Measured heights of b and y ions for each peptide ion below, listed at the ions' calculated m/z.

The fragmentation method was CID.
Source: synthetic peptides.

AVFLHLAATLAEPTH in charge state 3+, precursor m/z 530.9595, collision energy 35
156.077 1 y1
171.113 2 b2
277.632 3 y5^2+
318.181 1 b3
334.174 8 y6^2+
354.177 19 y3
376.726 1 b7^2+
384.698 6 y7^2+
412.245 4 b8^2+
420.217 2 y8^2+
462.769 18 b9^2+
483.220 34 y4
512.277 5 y10^2+
519.311 55 b10^2+
554.257 100 y5
554.829 51 b11^2+
619.351 12 b12^2+
667.341 9 y6
667.877 3 b13^2+
710.883 19 y13^2+
752.445 4 b7
768.389 3 y7
823.482 6 b8
924.530 10 b9
1037.614 1 b10

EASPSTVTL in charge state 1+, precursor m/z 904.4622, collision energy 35
288.119 2 b3
385.172 6 b4
472.204 6 b5
520.298 1 y5
573.251 15 b6
617.350 64 y6
672.320 100 b7
704.383 20 y7
773.368 59 b8
775.420 2 y8

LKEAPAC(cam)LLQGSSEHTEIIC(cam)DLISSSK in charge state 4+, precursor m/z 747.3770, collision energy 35
234.145 2 y2
242.186 2 b2
317.692 2 y6^2+
321.177 7 y3
371.229 2 b3
385.697 4 b7^2+
408.209 18 y4
442.266 19 b4
455.221 9 y8^2+
498.781 26 b9^2+
501.589 1 y13^3+
511.763 10 y9^2+
521.293 18 y5
539.319 2 b5
541.272 2 b15^3+
562.810 20 b10^2+
568.305 4 y10^2+
573.614 1 y15^3+
591.321 4 b11^2+
610.356 3 b6
617.968 6 b17^3+
621.632 2 y17^3+
632.826 3 y11^2+
634.377 13 y6
634.837 7 b12^2+
655.663 15 b18^3+
664.318 15 y18^3+
678.353 2 b13^2+
683.350 11 y12^2+
693.358 15 b19^3+
702.012 10 y19^3+
739.707 10 y20^3+
751.880 1 y13^2+
770.387 6 b7
785.044 18 b21^3+
793.051 3 y21^3+
811.404 3 b15^2+
816.401 4 y14^2+
816.730 6 y22^3+
822.738 12 b22^3+
849.081 40 y23^3+
859.917 20 y15^2+
861.928 7 b16^2+
872.760 1 y24^3+
883.471 20 b8
889.444 22 b24^3+
903.433 19 y16^2+
909.435 38 y8
915.774 10 y25^3+
918.454 4 b25^3+
926.449 34 b17^2+
931.944 100 y17^2+
947.465 4 b26^3+
958.472 3 y26^3+
982.991 74 b18^2+
996.555 83 b9
1022.519 13 y9
1039.533 35 b19^2+
1052.515 24 y19^2+
1109.057 6 y20^2+
1119.548 3 b20^2+
1135.603 3 y10
1177.062 11 b21^2+
1233.604 12 b22^2+

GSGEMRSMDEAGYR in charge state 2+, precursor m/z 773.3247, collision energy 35
395.204 4 y3
466.241 35 y4
542.746 1 y9^2+
576.226 1 b11^2+
595.283 100 y5
608.266 53 y10^2+
618.266 7 b6
686.269 1 b13^2+
701.298 4 y12^2+
705.298 2 b7
710.310 6 y6
836.339 2 b8
841.351 5 y7
928.383 20 y8
951.366 99 b9
1080.408 27 b10
1151.446 6 b11
1208.467 7 b12
1344.567 2 y11
1371.530 7 b13

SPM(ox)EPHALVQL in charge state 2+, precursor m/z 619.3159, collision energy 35
260.160 17 y2
332.127 2 b3
340.708 1 y6^2+
359.229 8 y3
383.663 4 b7^2+
440.205 12 b8^2+
461.170 24 b4
472.313 4 y4
489.739 24 b9^2+
527.273 8 y9^2+
543.350 4 y5
553.769 100 b10^2+
575.800 12 y10^2+
680.409 2 y6
695.282 9 b6
766.319 7 b7
777.462 21 y7
879.403 25 b8
906.504 7 y8
978.471 70 b9
1053.540 5 y9
1106.530 3 b10

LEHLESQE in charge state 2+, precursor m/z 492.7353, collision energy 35
148.060 17 y1
243.134 4 b2
276.119 7 y2
311.663 2 b5^2+
355.179 4 b6^2+
363.151 39 y3
380.193 16 b3
419.209 40 b7^2+
436.193 3 y7^2+
605.278 8 y5
622.320 96 b5
709.352 21 b6
742.337 9 y6
837.410 100 b7
871.379 2 y7

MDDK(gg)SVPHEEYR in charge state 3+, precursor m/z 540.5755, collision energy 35
175.119 1 y1
247.075 12 b2
338.182 27 y2
362.102 8 b3
367.167 19 y5^2+
395.674 2 b6^2+
415.693 100 y6^2+
444.200 2 b7^2+
465.227 17 y7^2+
467.225 16 y3
508.743 28 y8^2+
512.729 18 b8^2+
577.251 5 b9^2+
596.267 25 y4
604.240 12 b4
629.812 47 y9^2+
641.772 29 b10^2+
687.326 97 y10^2+
691.272 12 b5
723.304 2 b11^2+
733.326 8 y5
744.839 77 y11^2+
790.340 16 b6
830.379 37 y6
929.448 4 y7
1016.480 3 y8

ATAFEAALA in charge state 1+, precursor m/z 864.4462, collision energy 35
520.240 2 b5
591.277 5 b6
621.324 1 y6
662.314 27 b7
692.361 2 y7
775.398 100 b8

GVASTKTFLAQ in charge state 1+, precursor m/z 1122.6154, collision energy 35
416.214 2 b5
544.309 6 b6
645.357 11 b7
707.409 5 y6
792.425 19 b8
808.456 4 y7
895.488 6 y8
905.509 60 b9
966.525 7 y9
976.546 100 b10

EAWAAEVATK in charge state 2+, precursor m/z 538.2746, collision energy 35
201.087 4 b2
248.160 14 y2
319.198 21 y3
387.166 9 b3
418.266 33 y4
438.235 61 y8^2+
458.203 9 b4
529.241 48 b5
547.309 75 y5
618.346 100 y6
658.283 3 b6
689.383 58 y7
757.352 2 b7
828.389 5 b8
875.462 22 y8
929.436 3 b9